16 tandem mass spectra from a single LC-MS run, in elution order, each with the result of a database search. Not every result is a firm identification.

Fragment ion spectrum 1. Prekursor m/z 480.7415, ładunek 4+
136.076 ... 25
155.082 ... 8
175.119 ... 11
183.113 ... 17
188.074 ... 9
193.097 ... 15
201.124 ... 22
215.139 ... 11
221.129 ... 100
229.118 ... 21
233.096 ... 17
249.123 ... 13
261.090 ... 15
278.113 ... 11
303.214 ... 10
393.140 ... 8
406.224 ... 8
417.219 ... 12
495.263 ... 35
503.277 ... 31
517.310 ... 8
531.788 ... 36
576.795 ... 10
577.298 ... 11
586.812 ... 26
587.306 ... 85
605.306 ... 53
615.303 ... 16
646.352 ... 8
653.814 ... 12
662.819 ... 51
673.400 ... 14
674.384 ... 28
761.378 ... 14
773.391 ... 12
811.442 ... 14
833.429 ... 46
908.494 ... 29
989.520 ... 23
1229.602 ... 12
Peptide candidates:
  MEITSKPEELDEVDRK as its M+1 isotope (0.90)
Monoisotopic mass: 1917.9354 Da; Order not shown by the fragments: M1-E2, T4-K6, P7-L10, V13-D14, R15-K16
Marked peaks:
  233.096 a2
  261.090 b2
  303.214 y2
  517.310 y4
  615.303 y10^2
  646.352 y5
  761.378 y6
  773.391 y13^2
  1229.602 y10

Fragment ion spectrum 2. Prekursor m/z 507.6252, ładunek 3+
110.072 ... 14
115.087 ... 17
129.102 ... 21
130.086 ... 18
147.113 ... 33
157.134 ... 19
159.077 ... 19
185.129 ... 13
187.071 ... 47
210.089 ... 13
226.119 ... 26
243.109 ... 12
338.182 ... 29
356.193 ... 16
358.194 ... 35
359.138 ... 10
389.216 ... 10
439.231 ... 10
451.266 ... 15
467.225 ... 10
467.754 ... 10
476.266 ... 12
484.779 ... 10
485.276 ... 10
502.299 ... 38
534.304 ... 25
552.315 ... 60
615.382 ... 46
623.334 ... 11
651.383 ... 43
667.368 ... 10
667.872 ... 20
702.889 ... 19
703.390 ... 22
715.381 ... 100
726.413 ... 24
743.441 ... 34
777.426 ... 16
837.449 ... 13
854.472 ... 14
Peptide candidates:
  LSHLTPQQLNQLK as its M+1 isotope (0.99)
Monoisotopic mass: 1518.8518 Da; Order not shown by the fragments: L1-H3, P6-Q7, N10-L12
Marked peaks:
  110.072 imm. H
  129.102 y1-18
  130.086 y1-17
  147.113 y1
  226.119 internal PQ
  243.109 internal NQ
  338.182 b3
  356.193 internal QLN
  389.216 b7^2
  439.231 internal SHLT
  451.266 b4
  476.266 y8-17^2
  484.779 y8^2
  485.276 y4-17
  502.299 y4
  534.304 b5-18
  552.315 b5
  615.382 y5
  726.413 y6-17
  743.441 y6
  777.426 b7
  854.472 y7-17

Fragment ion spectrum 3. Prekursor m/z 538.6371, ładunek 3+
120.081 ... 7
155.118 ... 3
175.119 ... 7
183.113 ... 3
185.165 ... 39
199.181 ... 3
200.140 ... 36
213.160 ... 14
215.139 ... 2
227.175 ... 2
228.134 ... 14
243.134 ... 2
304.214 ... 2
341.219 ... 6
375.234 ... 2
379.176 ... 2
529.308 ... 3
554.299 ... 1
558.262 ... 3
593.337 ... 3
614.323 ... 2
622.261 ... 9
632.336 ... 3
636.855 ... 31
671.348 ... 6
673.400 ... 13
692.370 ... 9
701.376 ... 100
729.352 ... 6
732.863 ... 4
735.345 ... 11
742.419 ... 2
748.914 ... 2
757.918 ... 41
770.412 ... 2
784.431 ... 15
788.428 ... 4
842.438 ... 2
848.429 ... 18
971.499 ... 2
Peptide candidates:
  VLESQLRN[Deamidated]GQITVR (0.99)
Monoisotopic mass: 1612.8897 Da; Order not shown by the fragments: L6-R7, G9-I11, T12-V13
Marked peaks:
  175.119 y1
  185.165 a2
  213.160 b2
  215.139 internal IT
  243.134 internal LE
  375.234 y3
  529.308 y9^2
  593.337 y10^2
  636.855 y11^2
  673.400 y6
  692.370 y12-18^2
  701.376 y12^2
  748.914 y13-18^2
  757.918 y13^2
  770.412 y7-18
  788.428 y7

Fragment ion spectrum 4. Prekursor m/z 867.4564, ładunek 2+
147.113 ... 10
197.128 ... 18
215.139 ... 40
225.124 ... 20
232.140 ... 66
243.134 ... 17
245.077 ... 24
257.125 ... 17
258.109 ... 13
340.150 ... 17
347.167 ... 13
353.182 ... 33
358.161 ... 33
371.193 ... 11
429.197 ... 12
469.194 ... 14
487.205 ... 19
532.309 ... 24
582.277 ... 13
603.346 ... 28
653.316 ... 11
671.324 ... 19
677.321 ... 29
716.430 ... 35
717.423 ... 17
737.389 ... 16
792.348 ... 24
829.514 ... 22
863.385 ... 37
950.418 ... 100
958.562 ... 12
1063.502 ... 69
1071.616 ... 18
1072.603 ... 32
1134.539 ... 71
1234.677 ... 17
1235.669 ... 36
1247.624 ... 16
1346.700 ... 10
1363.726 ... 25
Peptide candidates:
  EIQQYNQ[Deamidated]ILASQGLK (0.80)
  EIQQYN[Deamidated]QILASQGLK (0.20)
Same sequence; the site is what is uncertain.
Marked peaks (first sequence):
  147.113 y1
  215.139 a2
  225.124 b2-18
  243.134 b2
  353.182 b3-18
  371.193 b3
  532.309 y5
  603.346 y6
  716.430 y7
  737.389 y13-18^2
  829.514 y8
  958.562 y9
  1072.603 y10
  1235.669 y11
  1346.700 y12-17
  1363.726 y12

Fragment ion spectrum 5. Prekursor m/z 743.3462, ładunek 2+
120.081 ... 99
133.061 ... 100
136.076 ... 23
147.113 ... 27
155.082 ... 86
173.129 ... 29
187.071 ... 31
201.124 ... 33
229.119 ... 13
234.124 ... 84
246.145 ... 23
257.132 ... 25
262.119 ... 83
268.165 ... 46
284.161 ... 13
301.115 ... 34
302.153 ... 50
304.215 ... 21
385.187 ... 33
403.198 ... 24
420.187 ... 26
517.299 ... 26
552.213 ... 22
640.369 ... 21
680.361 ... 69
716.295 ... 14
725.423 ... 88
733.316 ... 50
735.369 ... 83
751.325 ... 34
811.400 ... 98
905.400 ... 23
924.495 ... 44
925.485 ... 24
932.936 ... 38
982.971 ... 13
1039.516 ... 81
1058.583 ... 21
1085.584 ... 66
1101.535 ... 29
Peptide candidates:
  NFTGTTEPGFTSIN (0.90)
Monoisotopic mass: 1484.6783 Da; Order not shown by the fragments: N1-F2, T3-G4, T5-E7, P8-G9, F10-S12
Marked peaks:
  120.081 imm. F
  133.061 y1
  229.119 y2-17
  234.124 a2
  246.145 y2
  262.119 b2
  302.153 internal PGF
  403.198 internal PGFT
  420.187 b4
  733.316 b7-18
  735.369 y7
  751.325 b7
  905.400 b9

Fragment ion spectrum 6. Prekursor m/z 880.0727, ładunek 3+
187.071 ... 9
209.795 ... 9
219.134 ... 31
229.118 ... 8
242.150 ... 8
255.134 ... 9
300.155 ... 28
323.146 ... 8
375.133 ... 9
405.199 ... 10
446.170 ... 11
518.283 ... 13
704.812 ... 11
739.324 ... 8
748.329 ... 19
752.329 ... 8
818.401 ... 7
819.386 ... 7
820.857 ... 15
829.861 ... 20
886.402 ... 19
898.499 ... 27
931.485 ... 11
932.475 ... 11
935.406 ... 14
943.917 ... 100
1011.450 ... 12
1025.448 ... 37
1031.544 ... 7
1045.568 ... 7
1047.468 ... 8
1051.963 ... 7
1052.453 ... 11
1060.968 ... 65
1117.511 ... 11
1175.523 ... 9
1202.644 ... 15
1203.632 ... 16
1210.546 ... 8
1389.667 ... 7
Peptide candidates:
  ANHGLSGDARDEANSYLDYAIN[Deamidated]ALS (0.85)
  other (0.15)
Monoisotopic mass: 2637.1943 Da; Order not shown by the fragments: A1-H3, G4-D8, A9-N14, N22-A23, L24-S25
Marked peaks:
  187.071 internal DA
  219.134 y2
  229.118 internal LD
  300.155 internal AIN[Deamidated]
  323.146 b3
  405.199 y4
  518.283 y5
  704.812 b14^2
  739.324 b15-18^2
  748.329 b15^2
  752.329 b8
  820.857 b16-18^2
  829.861 b16^2
  886.402 b17^2
  935.406 b18-17^2
  943.917 b18^2
  1025.448 b19^2
  1051.963 b20-18^2
  1052.453 b20-17^2
  1060.968 b20^2
  1117.511 b21^2
  1210.546 b23^2

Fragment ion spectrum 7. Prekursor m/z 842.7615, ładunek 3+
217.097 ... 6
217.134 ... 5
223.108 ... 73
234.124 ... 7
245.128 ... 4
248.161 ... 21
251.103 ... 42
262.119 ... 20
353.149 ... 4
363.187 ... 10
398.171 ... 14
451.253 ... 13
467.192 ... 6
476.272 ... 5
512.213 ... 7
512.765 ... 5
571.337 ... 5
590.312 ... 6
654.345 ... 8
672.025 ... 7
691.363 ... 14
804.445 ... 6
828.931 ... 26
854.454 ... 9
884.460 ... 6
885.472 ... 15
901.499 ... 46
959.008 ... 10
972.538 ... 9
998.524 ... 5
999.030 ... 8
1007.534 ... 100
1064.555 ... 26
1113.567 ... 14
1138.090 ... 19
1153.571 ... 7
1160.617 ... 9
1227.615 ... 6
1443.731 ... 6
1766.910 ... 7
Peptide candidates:
  SYFNPFLGRPADSTAPLTNIDTK as its M+1 isotope (0.99)
Monoisotopic mass: 2524.2598 Da; Order not shown by the fragments: S1-Y2, G8-R9, P10-D12, S13-T14, T22-K23
Marked peaks:
  217.134 internal PF-28
  223.108 a2
  234.124 internal FN-28
  245.128 internal PF
  248.161 y2
  251.103 b2
  262.119 internal FN
  363.187 y3
  398.171 b3
  451.253 y8^2
  476.272 y4
  512.213 b4
  571.337 internal PFLGR
  590.312 y5
  654.345 internal PLTNID
  691.363 y6
  804.445 y7
  828.931 y16^2
  885.472 y17^2
  901.499 y8
  959.008 y18^2
  972.538 y9
  998.524 y19-18^2
  999.030 y19-18^2+i
  1007.534 y19^2
  1064.555 y20^2
  1138.090 y21^2
  1160.617 y11
  1443.731 y14

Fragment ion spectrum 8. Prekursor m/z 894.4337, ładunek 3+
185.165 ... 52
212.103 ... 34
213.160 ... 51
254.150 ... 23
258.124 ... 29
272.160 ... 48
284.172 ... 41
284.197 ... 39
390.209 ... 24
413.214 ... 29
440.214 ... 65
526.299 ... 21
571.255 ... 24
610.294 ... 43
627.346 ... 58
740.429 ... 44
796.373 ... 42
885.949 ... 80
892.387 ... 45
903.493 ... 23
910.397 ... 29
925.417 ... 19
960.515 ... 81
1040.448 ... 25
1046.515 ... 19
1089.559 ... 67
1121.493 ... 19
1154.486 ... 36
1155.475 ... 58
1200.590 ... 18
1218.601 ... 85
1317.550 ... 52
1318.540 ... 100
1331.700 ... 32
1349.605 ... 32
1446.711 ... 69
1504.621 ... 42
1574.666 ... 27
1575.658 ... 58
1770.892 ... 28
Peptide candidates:
  LGTMGEYGTPNIDIEEGYITIEHK as its M+1 isotope (0.99)
Monoisotopic mass: 2679.2738 Da; Order not shown by the fragments: L1-T3, M4-E6, Y7-T9, P10-N11, H23-K24
Marked peaks:
  212.103 internal PN
  254.150 b3-18
  272.160 b3
  284.172 y2
  413.214 y3
  440.214 internal PNID
  526.299 y4
  571.255 b6-18
  627.346 y5
  740.429 y6
  885.949 y15^2
  892.387 b9-18
  903.493 y7
  910.397 b9
  960.515 y8
  1046.515 y18^2
  1089.559 y9
  1121.493 b11
  1200.590 y10-18
  1218.601 y10
  1349.605 b13
  1446.711 y12
  1770.892 y15

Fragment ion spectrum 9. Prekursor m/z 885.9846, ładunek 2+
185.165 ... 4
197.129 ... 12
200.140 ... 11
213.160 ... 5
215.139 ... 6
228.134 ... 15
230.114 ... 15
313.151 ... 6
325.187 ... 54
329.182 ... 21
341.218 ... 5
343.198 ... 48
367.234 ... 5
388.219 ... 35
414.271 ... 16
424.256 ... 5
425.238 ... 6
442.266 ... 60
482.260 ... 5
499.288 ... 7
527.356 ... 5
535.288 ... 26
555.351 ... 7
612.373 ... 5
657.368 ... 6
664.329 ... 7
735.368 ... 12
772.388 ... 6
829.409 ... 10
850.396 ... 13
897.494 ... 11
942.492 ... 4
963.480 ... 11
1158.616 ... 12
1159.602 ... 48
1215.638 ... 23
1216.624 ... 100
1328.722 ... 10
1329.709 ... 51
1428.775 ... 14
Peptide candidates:
  ITQVIGPVIDAQ[Deamidated]FPSGK (0.99)
Monoisotopic mass: 1769.9564 Da; Order not shown by the fragments: I1-T2, P7-V8, P14-K17
Marked peaks:
  185.165 internal VI-28
  197.129 b2-18
  200.140 internal QV-28
  213.160 internal VI
  215.139 b2
  228.134 internal QV
  230.114 internal TQ
  325.187 b3-18
  329.182 internal TQV
  341.218 internal QVI
  343.198 b3
  367.234 internal VIGP
  388.219 y4
  414.271 a4
  424.256 b4-18
  425.238 b4-17
  442.266 b4
  527.356 a5
  535.288 y5
  555.351 b5
  612.373 b6
  664.329 y6
  735.368 y7
  850.396 y8
  963.480 y9
  1159.602 y11
  1216.624 y12
  1329.709 y13
  1428.775 y14

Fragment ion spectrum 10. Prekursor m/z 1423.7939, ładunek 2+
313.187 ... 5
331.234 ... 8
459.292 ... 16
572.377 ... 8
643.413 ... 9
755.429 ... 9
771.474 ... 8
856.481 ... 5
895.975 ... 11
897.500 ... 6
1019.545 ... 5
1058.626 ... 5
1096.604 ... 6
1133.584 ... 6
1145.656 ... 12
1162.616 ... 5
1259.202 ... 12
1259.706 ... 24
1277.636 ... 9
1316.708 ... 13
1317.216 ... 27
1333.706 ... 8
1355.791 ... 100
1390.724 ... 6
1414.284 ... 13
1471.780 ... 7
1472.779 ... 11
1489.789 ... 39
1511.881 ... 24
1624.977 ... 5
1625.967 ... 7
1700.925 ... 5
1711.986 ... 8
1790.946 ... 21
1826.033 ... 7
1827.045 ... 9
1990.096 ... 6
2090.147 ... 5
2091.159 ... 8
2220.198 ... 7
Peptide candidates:
  VLN[Deamidated]GLKETYNSLGVPISSTVQAIQAIK as its M+2 isotope (0.90)
Monoisotopic mass: 2843.5644 Da; Order not shown by the fragments: V1-L2, G4-E7, P15-I16, S18-V20, A25-K27
Marked peaks:
  313.187 internal QAI
  331.234 y3
  459.292 y4
  572.377 y5
  643.413 y6
  755.429 b7
  771.474 y7
  856.481 b8
  1019.545 b9
  1058.626 y10
  1133.584 b10
  1145.656 y11
  1259.202 y24^2
  1259.706 y24^2+i
  1316.708 y25^2
  1317.216 y25^2+i
  1333.706 b12
  1355.791 y13
  1390.724 b13
  1414.284 prec-17^2
  1471.780 b14-18
  1472.779 b14-17
  1489.789 b14
  1511.881 y15
  1624.977 y16
  1625.967 y16+i
  1711.986 y17
  1826.033 y18
  1827.045 y18+i
  2090.147 y20
  2091.159 y20+i

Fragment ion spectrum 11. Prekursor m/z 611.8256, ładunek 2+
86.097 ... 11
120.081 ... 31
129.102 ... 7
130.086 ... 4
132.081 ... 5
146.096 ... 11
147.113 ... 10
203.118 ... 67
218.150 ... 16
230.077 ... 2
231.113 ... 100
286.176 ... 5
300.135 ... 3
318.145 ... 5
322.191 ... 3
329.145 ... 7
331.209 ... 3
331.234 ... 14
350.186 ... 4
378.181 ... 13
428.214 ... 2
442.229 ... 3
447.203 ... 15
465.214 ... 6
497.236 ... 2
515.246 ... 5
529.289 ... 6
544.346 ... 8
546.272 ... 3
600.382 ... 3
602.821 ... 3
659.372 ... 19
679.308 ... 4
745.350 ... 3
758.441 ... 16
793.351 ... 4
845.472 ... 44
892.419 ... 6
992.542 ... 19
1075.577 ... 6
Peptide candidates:
  [Delta:H(2)C(2)]-FGFSVDNVLAK (0.65)
  other (0.35)
Marked peaks:
  86.097 imm. L/I
  120.081 imm. F
  129.102 y1-18
  130.086 y1-17
  146.096 a1
  147.113 y1
  203.118 a2
  218.150 y2
  230.077 internal DN
  231.113 b2
  329.145 internal VDN
  331.234 y3
  350.186 a3
  378.181 b3
  428.214 internal VDNV
  442.229 internal DNVL
  447.203 b4-18
  465.214 b4
  544.346 y5
  546.272 b5-18
  602.821 prec-18^2
  659.372 y6
  679.308 b6
  758.441 y7
  793.351 b7
  845.472 y8
  892.419 b8
  992.542 y9

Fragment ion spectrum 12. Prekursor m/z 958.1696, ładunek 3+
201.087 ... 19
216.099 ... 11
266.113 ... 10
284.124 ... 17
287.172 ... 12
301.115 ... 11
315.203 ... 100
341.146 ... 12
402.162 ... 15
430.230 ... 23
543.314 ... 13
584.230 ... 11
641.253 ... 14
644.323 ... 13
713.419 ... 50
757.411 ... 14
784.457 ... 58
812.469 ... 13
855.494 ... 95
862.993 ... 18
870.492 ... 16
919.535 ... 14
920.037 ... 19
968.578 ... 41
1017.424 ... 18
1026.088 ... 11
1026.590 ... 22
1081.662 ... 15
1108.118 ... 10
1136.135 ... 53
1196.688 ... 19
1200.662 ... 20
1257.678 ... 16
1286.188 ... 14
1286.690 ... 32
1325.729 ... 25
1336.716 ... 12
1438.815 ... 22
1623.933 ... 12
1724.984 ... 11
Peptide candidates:
  EATGNQ[Deamidated]GYNVITGKIEDLIAAGIIDPAK (0.50)
  EATGN[Deamidated]QGYNVITGKIEDLIAAGIIDPAK (0.40)
  EATGNQGYN[Deamidated]VITGKIEDLIAAGIIDPAK (0.10)
Same sequence; the site is what is uncertain.
Marked peaks (first sequence):
  201.087 b2
  284.124 b3-18
  287.172 internal TGK
  301.115 internal GNQ[Deamidated]
  315.203 y3
  341.146 b4-18
  402.162 internal TGNQ[Deamidated]
  430.230 y4
  543.314 y5
  584.230 b6-18
  641.253 b7-18
  713.419 y7
  784.457 y8
  812.469 y16^2
  855.494 y9
  862.993 y17^2
  919.535 y18^2
  920.037 y18^2+i
  968.578 y10
  1017.424 b10-18
  1026.088 y20^2
  1026.590 y20^2+i
  1081.662 y11
  1136.135 y22^2
  1196.688 y12
  1200.662 y23^2
  1257.678 y24^2
  1286.188 y25^2
  1286.690 y25^2+i
  1325.729 y13
  1336.716 y26^2
  1438.815 y14
  1623.933 y16
  1724.984 y17

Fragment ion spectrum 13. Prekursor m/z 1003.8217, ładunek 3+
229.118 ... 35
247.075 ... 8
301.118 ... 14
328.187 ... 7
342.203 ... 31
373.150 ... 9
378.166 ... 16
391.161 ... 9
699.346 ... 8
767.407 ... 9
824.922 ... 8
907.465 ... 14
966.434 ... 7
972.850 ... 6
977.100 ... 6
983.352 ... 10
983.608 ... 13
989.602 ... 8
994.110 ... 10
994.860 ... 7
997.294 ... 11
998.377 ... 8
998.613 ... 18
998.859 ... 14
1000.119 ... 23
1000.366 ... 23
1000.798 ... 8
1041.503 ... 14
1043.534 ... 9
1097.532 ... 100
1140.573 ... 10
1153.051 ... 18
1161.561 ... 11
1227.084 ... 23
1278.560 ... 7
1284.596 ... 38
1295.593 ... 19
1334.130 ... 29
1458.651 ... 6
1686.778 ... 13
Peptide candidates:
  DLIVDMQPFWDDLERVEPYVSTQGR as its M+1 isotope (0.90)
Monoisotopic mass: 3007.4386 Da; Order not shown by the fragments: D1-L2, P8-D11, L13-E17, P18-R25
Marked peaks:
  229.118 b2
  247.075 internal DM
  328.187 internal IVD
  342.203 b3
  767.407 y13^2
  824.922 y14^2
  907.465 y8
  1041.503 b9-18
  1097.532 y18^2
  1153.051 y19-17^2
  1161.561 y19^2
  1227.084 y20^2
  1284.596 y21^2
  1334.130 y22^2

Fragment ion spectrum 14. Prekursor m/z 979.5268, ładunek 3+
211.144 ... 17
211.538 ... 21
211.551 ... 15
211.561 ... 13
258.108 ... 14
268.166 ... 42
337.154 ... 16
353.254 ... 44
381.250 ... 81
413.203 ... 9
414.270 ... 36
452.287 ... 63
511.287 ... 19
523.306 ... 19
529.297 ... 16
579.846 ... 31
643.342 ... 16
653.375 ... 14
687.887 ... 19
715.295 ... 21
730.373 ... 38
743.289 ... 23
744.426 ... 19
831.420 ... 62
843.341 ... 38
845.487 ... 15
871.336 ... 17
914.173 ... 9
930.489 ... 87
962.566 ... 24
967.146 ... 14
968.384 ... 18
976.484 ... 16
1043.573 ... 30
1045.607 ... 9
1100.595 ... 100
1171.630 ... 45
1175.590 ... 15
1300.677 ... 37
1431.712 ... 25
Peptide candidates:
  [Delta:H(2)C(2)]-LAGLAPNTVVTLESLMEAGIVTSNDGPLK (0.85)
  other (0.15)
Monoisotopic mass: 2935.5576 Da; Order not shown by the fragments: L1-A2, P6-V10, T11-L15, G26-K29
Marked peaks:
  211.144 b2
  258.108 internal EAG
  268.166 b3
  353.254 a4
  381.250 b4
  414.270 y4
  452.287 b5
  511.287 y5-18
  529.297 y5
  643.342 y6
  730.373 y7
  831.420 y8
  845.487 b9-18
  930.489 y9
  962.566 b10
  1043.573 y10
  1045.607 b11-18
  1100.595 y11
  1171.630 y12
  1300.677 y13
  1431.712 y14

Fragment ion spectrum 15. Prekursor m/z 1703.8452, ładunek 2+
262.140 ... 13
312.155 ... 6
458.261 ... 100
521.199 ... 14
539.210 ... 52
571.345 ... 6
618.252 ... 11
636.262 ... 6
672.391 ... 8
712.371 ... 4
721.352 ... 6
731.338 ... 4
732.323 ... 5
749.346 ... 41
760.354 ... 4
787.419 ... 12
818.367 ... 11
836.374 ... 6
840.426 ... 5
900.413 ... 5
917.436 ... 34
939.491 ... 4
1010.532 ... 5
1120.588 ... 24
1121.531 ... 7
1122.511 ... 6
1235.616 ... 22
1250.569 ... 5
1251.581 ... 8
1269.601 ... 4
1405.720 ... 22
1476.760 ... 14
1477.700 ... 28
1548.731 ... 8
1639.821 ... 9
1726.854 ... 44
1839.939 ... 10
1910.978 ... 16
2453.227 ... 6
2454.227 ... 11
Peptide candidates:
  QPENSPLSVWEQVAISYAGLN[Deamidated]GYIDTIPVDK as its M+2 isotope (0.90)
Monoisotopic mass: 3403.6824 Da; Order not shown by the fragments: Q1-V9, W10-V13, G19-L20, G22-I24, P28-V29, D30-K31
Marked peaks:
  262.140 y2
  312.155 internal PVD
  458.261 y4
  539.210 b5-17
  571.345 y5
  636.262 b6-17
  672.391 y6
  712.371 internal PLSVWE
  749.346 b7-17
  787.419 y7
  836.374 b8-17
  1120.588 y10
  1121.531 b10-17
  1235.616 y11
  1250.569 b11-17
  1251.581 b11-17+i
  1405.720 y13
  1476.760 y14
  1477.700 b13-17
  1548.731 b14-17
  1639.821 y15
  1726.854 y16
  1839.939 y17
  1910.978 y18
  2453.227 y22
  2454.227 y22+i

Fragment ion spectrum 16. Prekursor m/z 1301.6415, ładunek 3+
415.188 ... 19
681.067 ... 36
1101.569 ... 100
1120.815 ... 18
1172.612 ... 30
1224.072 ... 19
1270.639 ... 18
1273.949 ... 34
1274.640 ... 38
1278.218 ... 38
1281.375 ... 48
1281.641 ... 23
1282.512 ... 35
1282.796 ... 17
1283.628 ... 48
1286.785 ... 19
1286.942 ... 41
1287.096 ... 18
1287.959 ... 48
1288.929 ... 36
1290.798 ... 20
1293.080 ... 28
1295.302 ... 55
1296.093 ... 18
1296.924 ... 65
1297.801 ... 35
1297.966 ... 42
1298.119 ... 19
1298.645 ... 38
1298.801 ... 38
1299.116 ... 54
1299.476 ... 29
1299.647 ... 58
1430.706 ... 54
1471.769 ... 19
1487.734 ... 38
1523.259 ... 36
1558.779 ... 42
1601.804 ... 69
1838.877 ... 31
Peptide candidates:
  LISDGDVSAAISC[Carbamidomethyl]AFSGTN[Deamidated]IHALMGIGAAPEGVISAAAMR (0.35)
  other (0.65)
Marked peaks:
  1101.569 y11
  1172.612 y12
  1283.628 y14-17
  1298.645 y27-18^2
  1487.734 y30^2
  1523.259 y31^2
  1558.779 y32^2
  1601.804 y17
  1838.877 y38^2

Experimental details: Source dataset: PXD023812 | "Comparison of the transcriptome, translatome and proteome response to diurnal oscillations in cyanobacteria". Sample source (organism): Synechocystis sp. PCC 6803 substr. GT-I. The study asks why oscillating transcription under day-night cycles does not translate into oscillating protein levels in cyanobacteria. Synechocystis sp. PCC 6803 was grown in a turbidostat photobioreactor under an artificial sinusoidal day-night light regime and sampled at five diurnal time points in duplicate. The runs are the shotgun proteomics layer of a transcriptome, translatome and proteome comparison. Experimental condition: strain: PCC 6803 substrain GT-I; material: cells; medium: BG-11; setting: turbidostat photobioreactor, artificial day-night light regime, 7% CO2. The digesting enzyme was trypsin. The instrument was Q Exactive HF, and the fragmentation method was HCD.